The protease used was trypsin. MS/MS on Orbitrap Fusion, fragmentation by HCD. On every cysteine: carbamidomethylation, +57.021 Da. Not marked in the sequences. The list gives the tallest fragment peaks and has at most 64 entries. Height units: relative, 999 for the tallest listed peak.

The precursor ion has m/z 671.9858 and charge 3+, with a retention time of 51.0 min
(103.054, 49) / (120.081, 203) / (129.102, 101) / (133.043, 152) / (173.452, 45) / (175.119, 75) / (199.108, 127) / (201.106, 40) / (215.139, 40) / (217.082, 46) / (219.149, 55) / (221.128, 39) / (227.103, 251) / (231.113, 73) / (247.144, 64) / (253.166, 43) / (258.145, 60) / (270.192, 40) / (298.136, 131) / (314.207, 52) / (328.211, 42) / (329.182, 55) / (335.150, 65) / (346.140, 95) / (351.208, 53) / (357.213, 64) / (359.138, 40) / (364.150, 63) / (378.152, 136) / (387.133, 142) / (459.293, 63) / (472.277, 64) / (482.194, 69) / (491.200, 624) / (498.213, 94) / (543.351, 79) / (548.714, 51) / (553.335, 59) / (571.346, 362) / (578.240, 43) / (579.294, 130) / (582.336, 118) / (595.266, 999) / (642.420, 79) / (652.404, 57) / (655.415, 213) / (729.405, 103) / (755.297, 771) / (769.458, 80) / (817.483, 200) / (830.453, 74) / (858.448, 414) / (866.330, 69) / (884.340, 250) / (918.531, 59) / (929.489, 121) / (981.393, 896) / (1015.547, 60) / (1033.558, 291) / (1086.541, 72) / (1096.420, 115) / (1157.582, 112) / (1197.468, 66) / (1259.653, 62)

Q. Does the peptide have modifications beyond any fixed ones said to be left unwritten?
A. Negative.

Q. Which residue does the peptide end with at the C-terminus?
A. R (arginine).

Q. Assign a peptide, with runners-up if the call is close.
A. KETLVVFTDPECPYCR (99%)

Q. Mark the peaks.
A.
mz,ion
120.081,immonium F
133.043,immonium C(cam)
175.119,y1
199.108,internal PE-CO
215.139,internal TL
217.082,internal TD
219.149,internal VF-CO
227.103,internal PE
247.144,internal VF
258.145,b2
298.136,y4²⁺
314.207,internal TLV
335.150,y2
346.140,internal FTD-H2O
364.150,internal FTD
378.152,y5²⁺
387.133,internal PEC
472.277,b4
482.194,y7-H2O²⁺
491.200,y7²⁺
498.213,y3
543.351,a5
548.714,y8²⁺
553.335,b5-H2O
571.346,b5
578.240,y4-NH3
595.266,y4
652.404,b6-H2O
755.297,y5
817.483,b7
866.330,y6-H2O
884.340,y6
918.531,b8
981.393,y7
1015.547,b9-H2O
1033.558,b9
1096.420,y8
1197.468,y9
1259.653,b11

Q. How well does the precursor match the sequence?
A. We calculate m/z 671.9851, so the error is +1.0 ppm.

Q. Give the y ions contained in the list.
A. y1, y2, y3, y4, y5, y6, y7, y8 and y9.